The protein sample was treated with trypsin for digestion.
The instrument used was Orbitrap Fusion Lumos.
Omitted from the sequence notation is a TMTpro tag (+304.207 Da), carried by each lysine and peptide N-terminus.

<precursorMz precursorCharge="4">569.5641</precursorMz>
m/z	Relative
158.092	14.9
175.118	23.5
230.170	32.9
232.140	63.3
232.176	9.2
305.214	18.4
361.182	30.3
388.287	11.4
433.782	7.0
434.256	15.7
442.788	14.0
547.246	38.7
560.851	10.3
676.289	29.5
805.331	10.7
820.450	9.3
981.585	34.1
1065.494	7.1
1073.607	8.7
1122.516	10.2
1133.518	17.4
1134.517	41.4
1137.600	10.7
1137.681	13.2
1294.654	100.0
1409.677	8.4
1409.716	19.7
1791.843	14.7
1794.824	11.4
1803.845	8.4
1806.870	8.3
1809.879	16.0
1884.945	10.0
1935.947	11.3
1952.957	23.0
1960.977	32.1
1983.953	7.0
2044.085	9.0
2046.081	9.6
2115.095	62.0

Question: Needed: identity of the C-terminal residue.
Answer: It is arginine (R).

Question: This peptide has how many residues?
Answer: Length: 12 residues.

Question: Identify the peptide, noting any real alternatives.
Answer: EKN[Deamidated]GKEEGEEGR
Confidence in the match: secure, 99%

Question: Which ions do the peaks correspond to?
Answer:
158.092 → y1-NH3
175.118 → y1
232.140 → y2
305.214 → cleaved tag
361.182 → y3
433.782 → b2 2+
434.256 → b1
547.246 → y5
676.289 → y6
805.331 → y7
981.585 → b3
1294.654 → y9
1409.677 → y10
2044.085 → b10

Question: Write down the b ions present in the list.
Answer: b1, b2, b3 and b10.

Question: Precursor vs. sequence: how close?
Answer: Computed m/z 569.5641, giving 0.0 ppm error.